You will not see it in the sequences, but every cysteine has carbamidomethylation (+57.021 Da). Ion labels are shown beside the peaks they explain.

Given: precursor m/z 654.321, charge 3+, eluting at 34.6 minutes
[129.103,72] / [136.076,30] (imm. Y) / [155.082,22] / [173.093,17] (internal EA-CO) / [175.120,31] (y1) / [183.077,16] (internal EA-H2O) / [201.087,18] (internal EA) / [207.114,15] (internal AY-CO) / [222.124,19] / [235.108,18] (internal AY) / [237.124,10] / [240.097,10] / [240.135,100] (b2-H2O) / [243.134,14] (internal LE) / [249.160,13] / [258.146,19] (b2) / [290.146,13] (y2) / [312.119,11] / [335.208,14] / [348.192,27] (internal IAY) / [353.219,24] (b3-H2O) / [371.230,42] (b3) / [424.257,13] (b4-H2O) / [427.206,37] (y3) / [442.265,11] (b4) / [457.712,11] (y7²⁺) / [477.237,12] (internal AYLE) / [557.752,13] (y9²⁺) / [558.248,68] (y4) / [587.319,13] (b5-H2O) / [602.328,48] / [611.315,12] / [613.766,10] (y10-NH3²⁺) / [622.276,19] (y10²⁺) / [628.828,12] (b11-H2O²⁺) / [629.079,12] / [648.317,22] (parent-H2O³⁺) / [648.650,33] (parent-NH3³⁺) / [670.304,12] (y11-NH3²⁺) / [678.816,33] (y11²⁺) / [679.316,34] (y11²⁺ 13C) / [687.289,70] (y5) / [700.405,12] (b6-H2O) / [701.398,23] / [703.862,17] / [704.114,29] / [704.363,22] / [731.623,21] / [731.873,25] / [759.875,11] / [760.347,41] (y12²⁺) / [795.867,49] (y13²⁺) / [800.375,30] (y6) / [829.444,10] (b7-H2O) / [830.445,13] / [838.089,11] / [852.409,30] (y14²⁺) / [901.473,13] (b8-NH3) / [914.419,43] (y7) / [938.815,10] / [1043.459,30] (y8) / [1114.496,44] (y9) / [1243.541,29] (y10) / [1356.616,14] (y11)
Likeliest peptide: EKIAYLEAENLEMHDR
Match probability: 99%
Matched intensity: 73%
Bond coverage: 14 of 15
Protein's organism: Homo sapiens
Order taken from the database: E1-K2

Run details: Species: Homo sapiens. The proteins underwent trypsin digestion. The experiment used HCD for fragmentation.